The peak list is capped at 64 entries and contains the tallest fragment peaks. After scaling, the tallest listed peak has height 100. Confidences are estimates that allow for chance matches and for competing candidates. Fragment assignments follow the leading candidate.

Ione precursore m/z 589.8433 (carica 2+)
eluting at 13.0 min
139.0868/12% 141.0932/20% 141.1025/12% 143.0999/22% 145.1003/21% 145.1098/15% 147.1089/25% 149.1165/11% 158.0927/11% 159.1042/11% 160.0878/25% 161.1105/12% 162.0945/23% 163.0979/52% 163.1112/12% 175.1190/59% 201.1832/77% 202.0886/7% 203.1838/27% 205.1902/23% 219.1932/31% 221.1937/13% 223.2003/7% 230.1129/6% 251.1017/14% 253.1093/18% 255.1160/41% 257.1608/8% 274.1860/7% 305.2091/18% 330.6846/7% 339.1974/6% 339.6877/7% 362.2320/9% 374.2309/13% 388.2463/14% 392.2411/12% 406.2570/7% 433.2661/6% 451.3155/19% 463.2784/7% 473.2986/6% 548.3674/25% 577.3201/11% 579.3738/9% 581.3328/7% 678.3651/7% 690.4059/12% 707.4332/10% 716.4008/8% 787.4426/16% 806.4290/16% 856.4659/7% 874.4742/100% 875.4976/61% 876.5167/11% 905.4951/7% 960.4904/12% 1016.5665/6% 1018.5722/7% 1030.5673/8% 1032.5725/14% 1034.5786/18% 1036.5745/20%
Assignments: 175.1190 [y1+ +R], 274.1860 [y2+ +V], 716.4008 [y6+], 787.4426 [y7+ +A], 392.2411 [b1+ +[iTRAQ8plex]-S], 463.2784 [b2+ +A], 577.3201 [b3+ +N], 678.3651 [b4+ +T], 806.4290 [b5+ +Q], 905.4951 [b6+ +V], 158.0927 [y1-NH3+], 257.1608 [y2-NH3+], 581.3328 [parent-NH3++], 305.2091 [intact tag]
Candidates, best first: {"[iTRAQ8plex]-SANTQVVR": 0.99}
Modifications: an iTRAQ 8-plex tag on the N-terminus; Backbone bonds with an ion: 7 of 7; Residues whose order the peaks leave open: none

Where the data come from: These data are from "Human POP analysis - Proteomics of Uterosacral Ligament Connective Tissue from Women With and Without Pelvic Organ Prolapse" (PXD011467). Sampled organism(s): Homo sapiens. Sample details: material: uterosacral ligament connective tissue. Proteins were cut into peptides with trypsin. The experiment used Q Exactive as its mass spectrometer.